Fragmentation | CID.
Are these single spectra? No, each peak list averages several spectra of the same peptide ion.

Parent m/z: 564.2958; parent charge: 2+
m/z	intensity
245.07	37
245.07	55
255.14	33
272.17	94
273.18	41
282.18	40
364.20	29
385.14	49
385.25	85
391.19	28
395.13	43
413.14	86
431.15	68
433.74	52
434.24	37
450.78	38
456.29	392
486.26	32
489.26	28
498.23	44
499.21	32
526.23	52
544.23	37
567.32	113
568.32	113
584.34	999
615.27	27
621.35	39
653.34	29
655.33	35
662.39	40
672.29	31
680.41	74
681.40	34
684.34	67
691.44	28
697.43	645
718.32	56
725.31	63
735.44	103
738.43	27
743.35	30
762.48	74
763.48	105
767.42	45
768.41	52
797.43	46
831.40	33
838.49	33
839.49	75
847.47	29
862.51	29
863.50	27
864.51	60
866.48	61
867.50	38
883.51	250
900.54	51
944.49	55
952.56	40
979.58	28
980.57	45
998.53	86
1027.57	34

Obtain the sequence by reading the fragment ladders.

The 2+ precursor at m/z 564.2958 corresponds to a neutral mass of 1126.577 Da.

y-ion series, C-terminus onward, starting at 19.018 (water plus a proton):
y2 272.17: +253.15 = tentatively P + R, order unknown
y3 385.25: +113.08 = L/I
y4 456.29: +71.04 = A
y5 584.34: +128.05 = Q
y6 697.43: +113.09 = L/I
y7 883.51: +186.08 = W
y8 998.53: +115.02 = D
From the last y ion to the whole peptide (MH+): 129.05 = E

b-ion ladder, read starting at the N-terminus, from a single proton (1.007):
b2 245.07: +244.06 = tentatively D + E, order unknown
b3 431.15: +186.08 = W
b4 544.23: +113.08 = L/I
b5 672.29: +128.06 = Q

Sequence with mass gaps: EDWLQAL<253.15>. Read L as L or I.

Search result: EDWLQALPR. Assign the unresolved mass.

253.15 = PR (calculated 253.154)
The whole peptide comes to 1126.577 Da, against 1126.577 measured.

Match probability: 99%
Interpreted peaks: 272.17: y2, 385.25: y3, 456.29: y4, 584.34: y5, 697.43: y6, 883.51: y7, 998.53: y8, 245.07: b2, 431.15: b3, 544.23: b4, 672.29: b5, 255.14: y2-NH3, 567.32: y5-NH3, 680.41: y6-NH3, 866.48: y7-NH3, 433.74: y7-NH3^2, 413.14: b3-H2O, 526.23: b4-H2O, 725.31: b6-H2O, 282.18: ALP internal, 434.24: y7-NH3^2 M+1, 867.50: y7-NH3 M+1